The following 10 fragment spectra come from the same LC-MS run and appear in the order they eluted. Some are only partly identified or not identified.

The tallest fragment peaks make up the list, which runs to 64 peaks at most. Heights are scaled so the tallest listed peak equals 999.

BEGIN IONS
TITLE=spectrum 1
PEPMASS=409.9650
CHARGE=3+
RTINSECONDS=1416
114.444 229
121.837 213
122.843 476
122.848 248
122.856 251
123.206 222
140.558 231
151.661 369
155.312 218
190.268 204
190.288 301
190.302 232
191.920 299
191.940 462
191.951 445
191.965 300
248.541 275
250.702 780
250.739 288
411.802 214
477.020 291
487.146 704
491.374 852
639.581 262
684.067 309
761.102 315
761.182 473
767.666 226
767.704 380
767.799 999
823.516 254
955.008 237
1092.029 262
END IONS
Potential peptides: no reliable match
Neutral mass: 1226.873 Da

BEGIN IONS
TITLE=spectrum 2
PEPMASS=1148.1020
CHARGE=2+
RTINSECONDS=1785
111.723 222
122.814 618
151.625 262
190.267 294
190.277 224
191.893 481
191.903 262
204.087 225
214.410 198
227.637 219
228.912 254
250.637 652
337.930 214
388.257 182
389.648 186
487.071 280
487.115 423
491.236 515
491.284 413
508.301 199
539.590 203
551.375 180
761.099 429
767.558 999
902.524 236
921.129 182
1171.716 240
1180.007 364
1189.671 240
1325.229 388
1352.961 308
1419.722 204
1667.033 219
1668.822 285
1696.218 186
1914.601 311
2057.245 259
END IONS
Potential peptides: unknown
Neutral mass: 2294.189 Da

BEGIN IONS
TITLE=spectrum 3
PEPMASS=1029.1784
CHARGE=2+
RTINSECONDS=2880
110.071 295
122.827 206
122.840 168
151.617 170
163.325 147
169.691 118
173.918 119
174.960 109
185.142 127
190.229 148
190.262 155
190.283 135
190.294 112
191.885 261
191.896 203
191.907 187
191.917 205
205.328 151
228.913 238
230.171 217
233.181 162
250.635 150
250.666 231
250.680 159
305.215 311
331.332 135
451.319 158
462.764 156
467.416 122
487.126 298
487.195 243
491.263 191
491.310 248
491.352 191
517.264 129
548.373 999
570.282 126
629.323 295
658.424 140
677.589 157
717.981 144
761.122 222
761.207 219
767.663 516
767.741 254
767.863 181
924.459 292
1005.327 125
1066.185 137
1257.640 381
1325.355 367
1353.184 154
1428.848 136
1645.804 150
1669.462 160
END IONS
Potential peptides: unidentified
Neutral mass: 2056.342 Da

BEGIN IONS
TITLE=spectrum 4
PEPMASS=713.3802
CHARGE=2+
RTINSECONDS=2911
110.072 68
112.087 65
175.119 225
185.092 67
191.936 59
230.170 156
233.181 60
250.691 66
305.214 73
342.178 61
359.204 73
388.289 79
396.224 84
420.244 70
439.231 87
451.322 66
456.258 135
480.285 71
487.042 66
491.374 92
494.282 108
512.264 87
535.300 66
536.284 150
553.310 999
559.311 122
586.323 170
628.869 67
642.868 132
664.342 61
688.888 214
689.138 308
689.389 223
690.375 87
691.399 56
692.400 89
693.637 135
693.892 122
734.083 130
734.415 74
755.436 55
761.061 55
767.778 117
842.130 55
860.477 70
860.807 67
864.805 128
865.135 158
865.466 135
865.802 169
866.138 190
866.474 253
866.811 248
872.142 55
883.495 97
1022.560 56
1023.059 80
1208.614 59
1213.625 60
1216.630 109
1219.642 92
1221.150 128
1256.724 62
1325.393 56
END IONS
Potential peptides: no confident match
Neutral mass: 1424.746 Da

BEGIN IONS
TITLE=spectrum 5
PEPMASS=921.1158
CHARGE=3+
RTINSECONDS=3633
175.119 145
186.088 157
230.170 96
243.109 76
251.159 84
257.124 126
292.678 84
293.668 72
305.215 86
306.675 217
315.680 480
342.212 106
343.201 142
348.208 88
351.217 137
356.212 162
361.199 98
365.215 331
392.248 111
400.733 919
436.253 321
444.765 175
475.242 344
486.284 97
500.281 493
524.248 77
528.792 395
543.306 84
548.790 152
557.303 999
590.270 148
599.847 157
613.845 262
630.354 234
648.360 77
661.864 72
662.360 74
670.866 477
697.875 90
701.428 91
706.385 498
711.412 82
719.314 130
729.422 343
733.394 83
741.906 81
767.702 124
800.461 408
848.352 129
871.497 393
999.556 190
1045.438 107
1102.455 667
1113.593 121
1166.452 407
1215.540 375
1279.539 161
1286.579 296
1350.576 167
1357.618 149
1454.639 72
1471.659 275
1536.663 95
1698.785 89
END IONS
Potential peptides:
- [TMTpro]-SHTVAAQGGINAALGNM[Oxidation]EEDNWR [confident, 99%]
Mods: a TMTpro tag on the N-terminus and oxidation on M17
Formula: C109[13C]7H182N34[15N]2O40S
Precursor mass error: +1.6 ppm
Explained intensity: 87%
Neutral mass: 2760.326 Da
Ions assigned: 175.119 (y1) | 186.088 (int QG) | 243.109 (int QGG) | 257.124 (int AQG) | 305.215 (cleaved tag) | 306.675 (b3-H2O++) | 315.680 (b3++) | 356.212 (b4-H2O++) | 361.199 (y2) | 365.215 (b4++) | 392.248 (b1) | 400.733 (b5++) | 436.253 (b6++) | 475.242 (y3) | 500.281 (b7++) | 528.792 (b8++) | 548.790 (b9-NH3++) | 557.303 (b9++) | 590.270 (y4) | 613.845 (b10++) | 630.354 (b3) | 661.864 (b11-H2O++) | 662.360 (b11-NH3++) | 670.866 (b11++) | 697.875 (b12-NH3++) | 701.428 (a4) | 706.385 (b12++) | 711.412 (b4-H2O) | 719.314 (y5) | 729.422 (b4) | 733.394 (b13-NH3++) | 741.906 (b13++) | 800.461 (b5) | 848.352 (y6) | 871.497 (b6) | 999.556 (b7) | 1045.438 (y8-CH4SO) | 1102.455 (y9-CH4SO) | 1113.593 (b9) | 1166.452 (y9) | 1215.540 (y10-CH4SO) | 1279.539 (y10) | 1286.579 (y11-CH4SO) | 1350.576 (y11) | 1357.618 (y12-CH4SO) | 1471.659 (y13-CH4SO) | 1698.785 (y16-CH4SO)

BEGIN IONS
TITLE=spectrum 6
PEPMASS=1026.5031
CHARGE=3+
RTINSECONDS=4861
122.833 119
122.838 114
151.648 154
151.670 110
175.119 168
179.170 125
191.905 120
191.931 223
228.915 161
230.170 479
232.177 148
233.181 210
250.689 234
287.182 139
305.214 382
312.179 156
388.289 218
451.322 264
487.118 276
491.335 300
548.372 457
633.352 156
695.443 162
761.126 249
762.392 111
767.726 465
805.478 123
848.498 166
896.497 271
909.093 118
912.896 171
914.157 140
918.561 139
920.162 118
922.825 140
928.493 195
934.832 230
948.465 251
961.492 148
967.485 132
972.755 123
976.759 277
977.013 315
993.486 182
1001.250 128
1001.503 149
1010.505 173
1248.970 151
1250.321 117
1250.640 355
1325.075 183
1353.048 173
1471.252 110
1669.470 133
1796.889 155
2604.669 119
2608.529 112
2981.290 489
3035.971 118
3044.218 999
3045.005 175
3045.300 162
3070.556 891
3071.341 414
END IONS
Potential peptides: no peptide assigned
Neutral mass: 3076.487 Da

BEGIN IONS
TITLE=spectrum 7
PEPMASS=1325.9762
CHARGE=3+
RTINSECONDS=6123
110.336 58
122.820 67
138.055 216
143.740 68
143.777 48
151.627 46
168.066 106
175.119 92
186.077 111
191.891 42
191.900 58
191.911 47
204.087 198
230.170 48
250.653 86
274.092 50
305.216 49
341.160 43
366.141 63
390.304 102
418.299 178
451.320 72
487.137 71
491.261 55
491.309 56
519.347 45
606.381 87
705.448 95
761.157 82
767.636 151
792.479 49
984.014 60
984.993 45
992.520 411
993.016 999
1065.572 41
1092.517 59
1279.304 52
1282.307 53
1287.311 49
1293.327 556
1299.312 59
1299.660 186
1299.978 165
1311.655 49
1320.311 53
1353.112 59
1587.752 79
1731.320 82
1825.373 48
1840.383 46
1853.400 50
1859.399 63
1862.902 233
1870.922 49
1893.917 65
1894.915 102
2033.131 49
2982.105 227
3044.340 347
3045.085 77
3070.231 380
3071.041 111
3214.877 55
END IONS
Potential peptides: no confident match
Neutral mass: 3974.907 Da

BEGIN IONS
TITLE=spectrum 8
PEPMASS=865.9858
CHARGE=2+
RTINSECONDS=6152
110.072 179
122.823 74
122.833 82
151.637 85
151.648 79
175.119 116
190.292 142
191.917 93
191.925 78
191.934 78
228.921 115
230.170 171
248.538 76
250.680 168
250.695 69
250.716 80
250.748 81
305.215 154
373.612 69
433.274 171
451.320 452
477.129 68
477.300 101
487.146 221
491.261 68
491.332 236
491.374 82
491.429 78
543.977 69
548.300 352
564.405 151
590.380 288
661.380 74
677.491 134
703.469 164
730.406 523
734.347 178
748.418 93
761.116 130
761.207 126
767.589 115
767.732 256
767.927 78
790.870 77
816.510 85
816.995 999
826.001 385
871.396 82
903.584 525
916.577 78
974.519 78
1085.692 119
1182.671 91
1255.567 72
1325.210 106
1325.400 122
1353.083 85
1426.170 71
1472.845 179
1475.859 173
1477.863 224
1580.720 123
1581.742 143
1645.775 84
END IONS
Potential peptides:
- [TMTpro]-QDLS[Phospho]PELLK[TMTpro] [probable, 95%]
Mods: a TMTpro tag on the N-terminus, phosphorylation on S4 and a TMTpro tag on K9
Formula: C62[13C]14H130N13[15N]4O25P
Precursor mass error: +3.3 ppm
Explained intensity: 37%
Neutral mass: 1729.957 Da
Ions assigned: 305.215 (cleaved tag) | 433.274 (b1) | 451.320 (y1) | 548.300 (b2) | 564.405 (y2) | 661.380 (b3) | 677.491 (y3) | 730.406 (b4-H3PO4) | 816.995 (precursor-H3PO4++) | 903.584 (y5) | 1085.692 (y7-H3PO4) | 1182.671 (b8-H3PO4)

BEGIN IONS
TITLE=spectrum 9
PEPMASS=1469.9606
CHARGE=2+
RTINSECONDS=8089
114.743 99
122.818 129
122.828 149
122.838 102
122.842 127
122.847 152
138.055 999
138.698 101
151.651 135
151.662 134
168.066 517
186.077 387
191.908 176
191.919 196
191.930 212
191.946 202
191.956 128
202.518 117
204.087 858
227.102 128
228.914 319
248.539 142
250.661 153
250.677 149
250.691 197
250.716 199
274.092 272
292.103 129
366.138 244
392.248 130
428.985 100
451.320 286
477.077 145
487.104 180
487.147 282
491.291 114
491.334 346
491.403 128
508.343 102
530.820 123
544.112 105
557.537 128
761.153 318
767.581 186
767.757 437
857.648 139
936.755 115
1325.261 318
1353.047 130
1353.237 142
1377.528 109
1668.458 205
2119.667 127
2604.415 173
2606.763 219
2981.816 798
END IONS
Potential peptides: unknown
Neutral mass: 2937.907 Da

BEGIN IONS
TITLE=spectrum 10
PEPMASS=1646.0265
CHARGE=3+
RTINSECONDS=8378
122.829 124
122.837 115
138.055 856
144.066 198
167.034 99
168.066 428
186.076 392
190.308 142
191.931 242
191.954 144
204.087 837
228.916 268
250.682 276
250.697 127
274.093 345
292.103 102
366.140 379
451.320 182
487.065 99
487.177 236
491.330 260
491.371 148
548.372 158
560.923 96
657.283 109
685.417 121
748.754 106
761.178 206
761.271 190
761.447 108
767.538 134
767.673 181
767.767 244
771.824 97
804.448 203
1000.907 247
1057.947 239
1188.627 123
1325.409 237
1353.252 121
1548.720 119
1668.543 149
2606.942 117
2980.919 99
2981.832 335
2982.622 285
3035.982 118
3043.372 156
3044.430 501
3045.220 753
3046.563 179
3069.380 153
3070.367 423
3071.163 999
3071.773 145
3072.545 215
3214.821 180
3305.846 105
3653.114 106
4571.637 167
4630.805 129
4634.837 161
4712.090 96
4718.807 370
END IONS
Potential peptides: none found
Neutral mass: 4935.058 Da

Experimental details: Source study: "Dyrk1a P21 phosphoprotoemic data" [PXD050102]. The sample comes from Mus musculus. Whole brains snap-frozen, trypsin-digested, fractionated by solid-phase extraction; phosphopeptides enriched by site-specific antibody immunoaffinity (protein A beads); LC-MS/MS on Orbitrap Fusion. Sample details: material: whole brain; time: postnatal day 21; extract: phosphopeptide immunoaffinity enrichment. Protease used: trypsin. Precursors were fragmented using HCD; instrument: Orbitrap Fusion.